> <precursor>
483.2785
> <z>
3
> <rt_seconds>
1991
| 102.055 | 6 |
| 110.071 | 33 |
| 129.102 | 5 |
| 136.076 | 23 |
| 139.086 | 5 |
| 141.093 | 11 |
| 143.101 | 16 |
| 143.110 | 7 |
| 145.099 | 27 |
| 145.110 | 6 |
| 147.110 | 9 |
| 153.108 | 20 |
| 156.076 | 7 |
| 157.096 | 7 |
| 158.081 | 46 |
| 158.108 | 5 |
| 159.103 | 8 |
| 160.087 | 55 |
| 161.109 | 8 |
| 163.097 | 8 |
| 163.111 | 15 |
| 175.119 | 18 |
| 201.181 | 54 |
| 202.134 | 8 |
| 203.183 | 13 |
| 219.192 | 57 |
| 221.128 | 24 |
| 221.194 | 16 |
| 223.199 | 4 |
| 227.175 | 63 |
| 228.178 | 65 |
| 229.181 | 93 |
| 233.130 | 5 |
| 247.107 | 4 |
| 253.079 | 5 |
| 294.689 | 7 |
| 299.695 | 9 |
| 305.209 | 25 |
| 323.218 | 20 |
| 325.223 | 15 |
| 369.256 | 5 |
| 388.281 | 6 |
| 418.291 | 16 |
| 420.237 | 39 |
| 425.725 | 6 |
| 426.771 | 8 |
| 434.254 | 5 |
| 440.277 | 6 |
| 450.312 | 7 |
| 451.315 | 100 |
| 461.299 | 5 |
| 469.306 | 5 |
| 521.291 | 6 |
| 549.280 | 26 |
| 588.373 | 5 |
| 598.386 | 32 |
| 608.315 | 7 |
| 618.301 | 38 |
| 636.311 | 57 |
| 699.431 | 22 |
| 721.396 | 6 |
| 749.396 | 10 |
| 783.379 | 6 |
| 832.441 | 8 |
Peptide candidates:
  (itraq8)-DESITFK(itraq8)	almost certain, 98%
PTMs: an iTRAQ 8-plex tag on the N-terminus and an iTRAQ 8-plex tag on K7
Elemental formula: C51[13C]14H106N14[15N]2O20
Calculated mass: 1446.8180 Da
Error: -3.0 ppm
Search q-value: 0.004
Precursor neutral mass: 1446.814 Da
Stretches of unproven order: none
Assignments: immonium E (102.055), y2^2+ (299.695), cleaved tag (305.209), b1 (420.237), y1 (451.315), b2 (549.280), y2 (598.386), a3 (608.315), b3-H2O (618.301), b3 (636.311), y3 (699.431), a4 (721.396), b4 (749.396)

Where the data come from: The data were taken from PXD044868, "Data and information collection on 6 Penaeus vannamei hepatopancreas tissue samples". Sample source (organism): Penaeus vannamei. Conditions of this sample: material: hepatopancreas; treatment: white spot syndrome virus infection; time: 12 h post infection. enzyme=trypsin. Mass spectrometer used: Q Exactive HF.